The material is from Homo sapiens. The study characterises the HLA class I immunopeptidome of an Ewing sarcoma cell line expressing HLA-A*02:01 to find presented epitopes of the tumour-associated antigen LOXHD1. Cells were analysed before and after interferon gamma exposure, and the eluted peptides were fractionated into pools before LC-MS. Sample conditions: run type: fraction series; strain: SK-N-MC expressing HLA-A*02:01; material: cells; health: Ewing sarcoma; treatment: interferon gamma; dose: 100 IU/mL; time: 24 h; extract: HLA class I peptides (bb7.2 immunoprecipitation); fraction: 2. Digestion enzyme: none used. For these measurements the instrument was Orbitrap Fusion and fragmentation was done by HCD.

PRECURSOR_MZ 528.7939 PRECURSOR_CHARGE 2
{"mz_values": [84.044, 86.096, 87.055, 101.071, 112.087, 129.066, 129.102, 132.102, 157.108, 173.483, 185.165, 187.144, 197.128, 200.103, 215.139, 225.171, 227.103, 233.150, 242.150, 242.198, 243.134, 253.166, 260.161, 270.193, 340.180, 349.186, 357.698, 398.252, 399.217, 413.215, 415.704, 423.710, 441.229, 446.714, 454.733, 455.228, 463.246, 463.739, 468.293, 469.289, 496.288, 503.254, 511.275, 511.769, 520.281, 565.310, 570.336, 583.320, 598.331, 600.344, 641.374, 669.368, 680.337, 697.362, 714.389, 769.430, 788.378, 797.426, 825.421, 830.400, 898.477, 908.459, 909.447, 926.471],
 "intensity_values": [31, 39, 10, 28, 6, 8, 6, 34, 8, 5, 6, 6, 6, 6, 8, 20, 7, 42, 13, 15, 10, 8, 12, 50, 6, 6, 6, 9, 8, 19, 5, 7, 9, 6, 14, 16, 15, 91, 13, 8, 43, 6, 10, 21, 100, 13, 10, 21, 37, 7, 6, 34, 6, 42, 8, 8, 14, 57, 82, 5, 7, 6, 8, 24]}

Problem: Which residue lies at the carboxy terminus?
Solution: Leucine or isoleucine, symbol L/I.

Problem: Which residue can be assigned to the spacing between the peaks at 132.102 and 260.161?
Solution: Taking the difference yields 128.059, in agreement with glutamine (Q), residue mass 128.059.

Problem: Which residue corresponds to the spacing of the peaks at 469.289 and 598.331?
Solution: Difference 129.042, in line with glutamate (E) (residue mass 129.043).

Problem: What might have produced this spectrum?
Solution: RLQAEAQQL
ID confidence: confident

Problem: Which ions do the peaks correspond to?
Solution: 520.28 [prec-NH3++], 797.43 [b7], 270.19 [b2], 86.10 [imm. L/I], 598.33 [b5], 132.10 [y1], 669.37 [b6], 84.04 [imm. E-H2O], 101.07 [imm. Q], 463.25 [b8++], 242.20 [a2], 454.73 [b8-NH3++], 242.15 [y2-H2O], 260.16 [y2], 243.13 [y2-NH3], 570.34 [a5], 398.25 [b3], 769.43 [a7], 469.29 [b4], 399.22 [b7++], 253.17 [b2-NH3], 908.46 [b8-NH3], 112.09 [imm. R-NH3], 641.37 [a6]
Looks chimeric with: RLPESNQTL, 2+, precursor 529.29. Ions: 233.15 [y2], 496.29 [b4], 583.32 [b5], 697.36 [b6], 788.38 [y7], 825.42 [b7], 926.47 [b8]